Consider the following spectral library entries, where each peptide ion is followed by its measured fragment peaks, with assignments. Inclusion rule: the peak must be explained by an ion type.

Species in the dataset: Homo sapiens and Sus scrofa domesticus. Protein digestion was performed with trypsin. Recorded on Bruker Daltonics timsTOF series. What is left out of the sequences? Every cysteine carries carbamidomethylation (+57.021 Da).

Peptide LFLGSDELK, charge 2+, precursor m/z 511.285
233.1627 126 a2
260.1933 33 y2
261.1548 10 b2
371.2331 34 y3-H2O
372.1957 49 y7-H2O^2+
381.2010 31 y7^2+
389.2409 111 y3
591.2980 58 y5
615.3035 103 b6-H2O
630.3098 42 y6-H2O
648.3218 622 y6
743.3934 26 y7-H2O
761.4068 999 y7
908.4687 230 y8
Match confidence: 0.99

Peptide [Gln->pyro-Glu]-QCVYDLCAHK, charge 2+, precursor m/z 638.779
272.0653 98 b2
284.1720 117 y2
343.1383 132 a3
371.1382 298 b3
453.7110 270 y7^2+
503.2515 65 y8^2+
506.2098 82 a4
515.2375 350 y4
534.2065 47 b4
628.3271 539 y5
649.2224 40 b5
743.3559 999 y6
888.4072 87 y7-H2O
906.4196 567 y7
1005.4875 150 y8
Match confidence: 0.99